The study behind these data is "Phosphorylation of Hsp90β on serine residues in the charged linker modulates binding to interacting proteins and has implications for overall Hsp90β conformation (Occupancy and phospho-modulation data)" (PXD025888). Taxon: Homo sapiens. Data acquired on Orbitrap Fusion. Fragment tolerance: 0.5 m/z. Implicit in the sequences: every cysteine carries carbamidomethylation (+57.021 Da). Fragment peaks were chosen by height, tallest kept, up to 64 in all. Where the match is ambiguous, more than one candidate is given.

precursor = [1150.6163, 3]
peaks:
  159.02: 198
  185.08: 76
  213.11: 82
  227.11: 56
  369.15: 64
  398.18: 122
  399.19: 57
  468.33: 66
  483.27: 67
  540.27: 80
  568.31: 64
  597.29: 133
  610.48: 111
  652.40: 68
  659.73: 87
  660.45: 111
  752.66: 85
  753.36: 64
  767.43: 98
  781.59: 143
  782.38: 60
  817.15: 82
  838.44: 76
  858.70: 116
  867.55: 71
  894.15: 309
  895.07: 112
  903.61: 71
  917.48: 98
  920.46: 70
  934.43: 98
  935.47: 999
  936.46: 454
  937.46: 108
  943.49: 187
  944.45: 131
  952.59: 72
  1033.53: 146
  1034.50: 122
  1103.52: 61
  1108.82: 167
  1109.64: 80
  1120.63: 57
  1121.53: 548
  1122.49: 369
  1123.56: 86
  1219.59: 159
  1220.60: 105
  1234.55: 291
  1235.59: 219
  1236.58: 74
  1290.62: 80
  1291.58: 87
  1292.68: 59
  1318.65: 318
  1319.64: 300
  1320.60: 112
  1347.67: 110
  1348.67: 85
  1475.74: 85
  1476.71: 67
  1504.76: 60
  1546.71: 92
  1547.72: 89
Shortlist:
* LPALEQGPGGLWVWGATAVAQLLWPAGLGGPGGSR(+10) [0.98]
Calculated mass: 3448.8283 Da; Error: -0.4 ppm; Bonds covered: 20 of 34; From protein: Valine--tRNA ligase (VARS1, P26640); Precursor neutral mass: 3448.827 Da; Residues the ladder does not order: L1-Q6, G7-G10, A16-T17, A18-V19, G27-L28, P31-S34
Fragment assignments: {"y(11)": 935.47, "y(12)": 1121.53, "y(11) 13C": 936.46, "y(12) 13C": 1122.49, "b(13)": 1318.65, "b(18)-18(2+)": 894.15, "b(13) 13C": 1319.64, "y(13)": 1234.55, "y(13) 13C": 1235.59, "immonium W": 159.02, "b(19)-18(2+)": 943.49, "b(22)(2+)": 1108.82, "b(12)": 1219.59, "b(11)": 1033.53, "b(15)(2+)": 781.59, "y(7)": 597.29, "b(17)-18(2+) or y(18)(2+)": 858.70, "b(12)(2+)": 610.48, "y(14)": 1347.67, "b(12) 13C": 1220.60, "y(9)": 767.43, "y(11)-18": 917.48, "y(16)": 1546.71, "y(16) 13C": 1547.72, "y(15)": 1475.74, "y(14) 13C": 1348.67, "y(6)": 540.27, "a(13)": 1290.62, "y(10)": 838.44, "y(1)": 185.08, "b(19)(2+)": 952.59, "b(17)(2+)": 867.55, "b(10)": 920.46, "b(6)": 652.40, "y(5)": 483.27, "y(11)(2+)": 468.33, "y(4)-17": 369.15, "y(12)-18": 1103.52, "b(14)": 1504.76}